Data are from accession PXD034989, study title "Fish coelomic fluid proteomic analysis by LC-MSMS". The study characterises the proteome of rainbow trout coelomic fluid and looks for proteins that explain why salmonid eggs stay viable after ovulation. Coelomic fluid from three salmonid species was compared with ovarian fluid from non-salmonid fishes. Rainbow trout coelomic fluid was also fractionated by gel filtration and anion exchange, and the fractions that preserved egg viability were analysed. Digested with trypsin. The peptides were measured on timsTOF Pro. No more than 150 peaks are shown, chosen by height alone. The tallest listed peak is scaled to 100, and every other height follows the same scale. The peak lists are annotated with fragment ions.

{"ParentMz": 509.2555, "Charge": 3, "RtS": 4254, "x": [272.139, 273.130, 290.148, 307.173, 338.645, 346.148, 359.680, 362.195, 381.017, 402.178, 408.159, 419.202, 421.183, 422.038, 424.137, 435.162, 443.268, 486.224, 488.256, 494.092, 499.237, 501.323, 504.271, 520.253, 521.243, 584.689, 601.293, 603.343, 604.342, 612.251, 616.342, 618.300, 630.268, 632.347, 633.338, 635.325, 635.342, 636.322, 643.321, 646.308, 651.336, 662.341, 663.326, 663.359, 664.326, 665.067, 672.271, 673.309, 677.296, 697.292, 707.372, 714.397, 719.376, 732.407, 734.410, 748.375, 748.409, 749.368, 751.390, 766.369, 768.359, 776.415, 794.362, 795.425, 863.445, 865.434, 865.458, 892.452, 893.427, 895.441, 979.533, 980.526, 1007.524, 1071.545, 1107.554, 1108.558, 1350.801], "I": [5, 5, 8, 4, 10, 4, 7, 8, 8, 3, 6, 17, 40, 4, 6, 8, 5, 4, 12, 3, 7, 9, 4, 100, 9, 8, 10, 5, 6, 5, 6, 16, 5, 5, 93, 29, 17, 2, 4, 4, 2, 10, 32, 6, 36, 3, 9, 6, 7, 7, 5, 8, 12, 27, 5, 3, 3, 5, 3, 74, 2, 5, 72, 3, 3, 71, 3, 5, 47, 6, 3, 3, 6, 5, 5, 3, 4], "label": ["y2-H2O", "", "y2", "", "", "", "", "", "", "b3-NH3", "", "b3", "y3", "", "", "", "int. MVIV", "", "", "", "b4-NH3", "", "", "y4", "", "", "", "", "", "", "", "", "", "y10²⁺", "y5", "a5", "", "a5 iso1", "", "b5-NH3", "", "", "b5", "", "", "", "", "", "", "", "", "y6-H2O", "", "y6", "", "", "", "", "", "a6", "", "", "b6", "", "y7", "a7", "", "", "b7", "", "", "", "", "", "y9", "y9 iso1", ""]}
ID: FDRPFMVIVMDR (fairly confident)
Mods: none; Molecular formula: C69H108N18O17S2; Monoisotopic mass: 1524.7581 Da; Error: -8.8 ppm; Share of listed intensity explained: 65%; Bonds covered: 8 of 11; Precursor neutral mass: 1524.745 Da